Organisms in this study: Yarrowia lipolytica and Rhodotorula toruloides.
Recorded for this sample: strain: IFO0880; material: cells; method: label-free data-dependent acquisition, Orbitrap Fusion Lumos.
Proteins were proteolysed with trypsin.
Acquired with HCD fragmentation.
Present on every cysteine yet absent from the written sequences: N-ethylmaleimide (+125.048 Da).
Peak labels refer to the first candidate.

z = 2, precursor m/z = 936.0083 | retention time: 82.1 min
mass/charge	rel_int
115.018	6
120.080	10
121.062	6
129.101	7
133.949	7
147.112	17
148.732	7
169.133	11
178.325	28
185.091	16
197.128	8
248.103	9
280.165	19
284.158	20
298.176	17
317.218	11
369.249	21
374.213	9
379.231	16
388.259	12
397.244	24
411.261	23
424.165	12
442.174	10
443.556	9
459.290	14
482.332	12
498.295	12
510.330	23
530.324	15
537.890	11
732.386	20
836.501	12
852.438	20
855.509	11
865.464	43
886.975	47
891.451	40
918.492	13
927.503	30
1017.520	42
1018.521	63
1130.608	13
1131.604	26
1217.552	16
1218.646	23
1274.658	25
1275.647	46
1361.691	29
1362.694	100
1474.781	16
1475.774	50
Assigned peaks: y1 +K at 147.11, y3 +AV at 317.22, y4 +A at 388.26, y5 +A at 459.29, y6 +A at 530.32, y8 +SD at 732.39, y11 +GEV at 1017.52, y12 +L at 1130.61, y14 +GS at 1274.66, y15 +S at 1361.69, y16 +L at 1474.78, b2 +VP at 197.13, b3 +S at 284.16, b4 +I at 397.24, b5 +L at 510.33, y1-H2O at 129.10, b4-H2O at 379.23, b9-H2O at 836.50, a2 at 169.13, a4 at 369.25, a5 at 482.33, precursor-NH3++ at 927.50, int. PSI-H2O at 280.17, int. PSI at 298.18, int. PSIL at 411.26, int. PSILS at 498.30
Top hit: VPSILSGSLGEVSDAAAAVK (secure)
Intensity explained: 42%; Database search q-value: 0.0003